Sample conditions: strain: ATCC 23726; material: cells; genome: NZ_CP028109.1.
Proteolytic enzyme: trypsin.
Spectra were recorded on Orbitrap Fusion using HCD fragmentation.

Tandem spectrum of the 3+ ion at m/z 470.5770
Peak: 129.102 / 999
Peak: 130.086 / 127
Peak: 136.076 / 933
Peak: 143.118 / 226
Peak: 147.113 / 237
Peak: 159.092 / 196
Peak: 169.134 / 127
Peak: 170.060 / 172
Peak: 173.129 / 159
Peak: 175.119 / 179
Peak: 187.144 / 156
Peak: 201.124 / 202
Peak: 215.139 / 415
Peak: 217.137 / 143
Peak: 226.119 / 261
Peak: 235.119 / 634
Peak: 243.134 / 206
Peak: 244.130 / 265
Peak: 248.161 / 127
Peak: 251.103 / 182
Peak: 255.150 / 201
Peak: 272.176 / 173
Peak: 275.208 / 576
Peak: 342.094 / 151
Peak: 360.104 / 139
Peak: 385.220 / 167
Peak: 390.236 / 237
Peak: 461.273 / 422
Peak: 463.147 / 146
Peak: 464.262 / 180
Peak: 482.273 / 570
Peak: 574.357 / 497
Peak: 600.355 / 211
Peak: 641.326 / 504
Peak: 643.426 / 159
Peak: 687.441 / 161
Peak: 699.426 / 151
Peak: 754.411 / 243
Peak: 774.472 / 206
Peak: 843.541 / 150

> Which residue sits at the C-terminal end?
K = lysine.

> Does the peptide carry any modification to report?
No, none.

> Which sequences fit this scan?
1. LEDDYSILADKK (99%)

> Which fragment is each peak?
{"147.113": "y1", "275.208": "y2", "390.236": "y3", "461.273": "y4", "574.357": "y5", "687.441": "y6", "774.472": "y7", "243.134": "b2", "129.102": "y1-H2O", "130.086": "y1-NH3", "215.139": "a2", "342.094": "internal EDD-H2O", "360.104": "internal EDD", "136.076": "imm Y"}
Probably co-isolated: KLMLGGVEVPHTK, 3+, precursor 470.27. Ions: y2 248.161, y3 385.220, y4 482.273, b6 600.355, b7 699.426